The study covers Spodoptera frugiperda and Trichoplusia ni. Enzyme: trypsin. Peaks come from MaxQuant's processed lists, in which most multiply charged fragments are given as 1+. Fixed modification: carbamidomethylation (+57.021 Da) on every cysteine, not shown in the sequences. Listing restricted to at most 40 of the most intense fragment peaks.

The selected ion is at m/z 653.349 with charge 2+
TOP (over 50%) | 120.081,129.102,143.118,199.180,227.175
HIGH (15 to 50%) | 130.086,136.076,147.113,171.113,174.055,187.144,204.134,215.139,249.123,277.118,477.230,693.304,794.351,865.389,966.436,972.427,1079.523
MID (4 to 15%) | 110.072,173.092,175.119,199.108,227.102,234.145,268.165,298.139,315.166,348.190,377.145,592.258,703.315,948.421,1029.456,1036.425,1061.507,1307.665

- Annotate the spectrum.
  199.180 (a2), 227.175 (b2), 129.102 (y1-H2O), 966.436 (y9), 865.389 (y8), 1079.523 (y10), 794.351 (y7), 147.113 (y1), 187.144 (internal-LT-CO), 130.086 (y1-NH3), 215.139 (internal-LT), 693.304 (y6), 477.230 (y4), 348.190 (y3), 592.258 (y5), 1061.507 (y10-H2O), 948.421 (y9-H2O), 234.145 (y2), 173.092 (internal-TA)

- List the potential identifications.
  ILLTATTDENSK
Certainty: 99%

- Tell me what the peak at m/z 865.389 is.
  m/z 865.389 represents y8, namely the last 8 residues (ATTDENSK), charge 1+.

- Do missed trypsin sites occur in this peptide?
  The peptide contains none.

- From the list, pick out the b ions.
  b2.